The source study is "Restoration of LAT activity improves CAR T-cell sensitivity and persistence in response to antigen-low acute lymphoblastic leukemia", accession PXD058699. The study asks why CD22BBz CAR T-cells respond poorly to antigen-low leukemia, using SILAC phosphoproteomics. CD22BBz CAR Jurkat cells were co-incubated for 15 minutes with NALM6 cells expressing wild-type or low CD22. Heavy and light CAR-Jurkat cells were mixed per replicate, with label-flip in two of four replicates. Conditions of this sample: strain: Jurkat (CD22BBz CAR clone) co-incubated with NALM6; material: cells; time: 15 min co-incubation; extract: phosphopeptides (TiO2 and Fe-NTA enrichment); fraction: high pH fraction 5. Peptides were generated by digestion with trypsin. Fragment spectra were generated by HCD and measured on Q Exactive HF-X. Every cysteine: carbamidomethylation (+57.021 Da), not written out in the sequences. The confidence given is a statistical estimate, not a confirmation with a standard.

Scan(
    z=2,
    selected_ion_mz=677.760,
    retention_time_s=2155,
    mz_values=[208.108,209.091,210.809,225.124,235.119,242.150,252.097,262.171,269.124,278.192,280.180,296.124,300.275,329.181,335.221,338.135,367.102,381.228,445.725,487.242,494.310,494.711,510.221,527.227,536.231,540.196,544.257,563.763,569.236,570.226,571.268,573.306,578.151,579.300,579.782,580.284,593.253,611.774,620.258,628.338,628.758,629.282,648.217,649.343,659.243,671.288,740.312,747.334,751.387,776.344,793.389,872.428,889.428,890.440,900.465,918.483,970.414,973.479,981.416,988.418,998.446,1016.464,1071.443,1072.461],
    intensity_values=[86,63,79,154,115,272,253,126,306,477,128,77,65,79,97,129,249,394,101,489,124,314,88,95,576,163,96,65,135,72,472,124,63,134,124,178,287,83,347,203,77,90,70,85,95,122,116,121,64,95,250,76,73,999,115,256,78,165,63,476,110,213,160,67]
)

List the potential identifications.
1. ANT(ph)PDS(ph)DITEK(+4)	99%

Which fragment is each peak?
y2 +EK(+4) at 280.180; y3 +T at 381.228; y4 +I at 494.310; y6 +S(ph)D at 776.344; y8 +PD at 988.418; y8^2 at 494.711; b3 +ANT(ph) at 367.102; y2-H2O at 262.171; y7-H3PO4 at 793.389; y8-H3PO4 at 890.440; y8-H2O at 970.414; y8-H3PO4^2 at 445.725; y9-H3PO4 at 1071.443; y9-H3PO4^2 at 536.231; y10-H3PO4^2 at 593.253; b3-H3PO4 at 269.124

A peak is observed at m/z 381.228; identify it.
The identity of the m/z 381.228 peak is y3: the last 3 residues (TEK), charge 1+.

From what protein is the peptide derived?
SWI/SNF-related matrix-associated actin-dependent regulator of chromatin subfamily A containing DEAD/H box 1 (SMARCAD1, Q9H4L7), residues 52 to 62.

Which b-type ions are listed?
b3.